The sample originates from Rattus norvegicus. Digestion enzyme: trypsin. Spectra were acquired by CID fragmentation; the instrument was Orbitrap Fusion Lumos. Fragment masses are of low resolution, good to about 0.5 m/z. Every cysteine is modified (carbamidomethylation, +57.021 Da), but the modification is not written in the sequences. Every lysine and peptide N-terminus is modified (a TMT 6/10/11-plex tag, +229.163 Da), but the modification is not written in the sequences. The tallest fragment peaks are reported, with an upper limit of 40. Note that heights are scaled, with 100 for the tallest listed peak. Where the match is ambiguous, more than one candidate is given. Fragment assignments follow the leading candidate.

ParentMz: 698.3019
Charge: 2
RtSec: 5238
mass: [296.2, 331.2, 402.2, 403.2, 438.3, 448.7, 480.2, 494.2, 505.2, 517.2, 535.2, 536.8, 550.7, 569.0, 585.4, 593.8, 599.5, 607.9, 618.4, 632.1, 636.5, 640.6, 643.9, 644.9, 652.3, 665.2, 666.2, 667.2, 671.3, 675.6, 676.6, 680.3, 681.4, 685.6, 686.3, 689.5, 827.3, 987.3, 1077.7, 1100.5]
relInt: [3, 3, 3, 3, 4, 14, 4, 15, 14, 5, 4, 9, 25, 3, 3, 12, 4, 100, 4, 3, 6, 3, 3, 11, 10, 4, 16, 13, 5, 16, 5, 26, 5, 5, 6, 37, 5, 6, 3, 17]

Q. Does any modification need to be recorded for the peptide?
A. No modification to report.

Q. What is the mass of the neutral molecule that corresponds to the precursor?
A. Result 1394.589 Da; calc: (m/z − 1.00728) × 2.

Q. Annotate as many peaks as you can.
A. y2 296.2 | b2 438.3 | b6++ 494.2 | b3-NH3 535.2 | b7++ 550.7 | b8++ 607.9 | precursor-H2O++ 689.5 | b5 827.3 | b6 987.3 | b7 1100.5

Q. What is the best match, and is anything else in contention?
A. AHNDCCINY, probability 98%